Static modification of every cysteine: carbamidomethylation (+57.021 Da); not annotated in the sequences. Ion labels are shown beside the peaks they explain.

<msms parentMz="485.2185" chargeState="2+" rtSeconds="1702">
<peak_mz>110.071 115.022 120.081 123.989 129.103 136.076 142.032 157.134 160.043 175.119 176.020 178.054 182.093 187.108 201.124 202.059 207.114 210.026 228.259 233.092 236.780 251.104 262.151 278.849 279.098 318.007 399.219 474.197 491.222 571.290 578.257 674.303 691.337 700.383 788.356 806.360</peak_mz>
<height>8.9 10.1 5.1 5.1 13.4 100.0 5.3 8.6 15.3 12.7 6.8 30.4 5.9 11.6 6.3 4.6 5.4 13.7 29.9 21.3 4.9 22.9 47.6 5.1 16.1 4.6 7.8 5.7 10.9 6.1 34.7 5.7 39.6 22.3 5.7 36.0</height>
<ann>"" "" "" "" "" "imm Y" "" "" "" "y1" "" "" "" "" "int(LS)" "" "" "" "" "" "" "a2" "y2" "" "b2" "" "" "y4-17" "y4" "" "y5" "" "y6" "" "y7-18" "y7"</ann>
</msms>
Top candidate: YDLSNDSR, probability 0.99
Chemical formula: C39H60N12O17
Theoretical neutral mass: 968.4199 Da
Explained intensity: 57%
Cleavages seen: 6 of 7
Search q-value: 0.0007

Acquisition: The sample is from Temnothorax nylanderi. Haemolymph in ammonium bicarbonate, reduced (DTT), alkylated (iodoacetamide), LysC/trypsin digested, C18 StageTip; nanoLC 50 cm C18, 90 min gradient, Orbitrap Exploris 480 Top20 DDA with HCD. The proteins were cleaved with trypsin. Fragmentation method: HCD.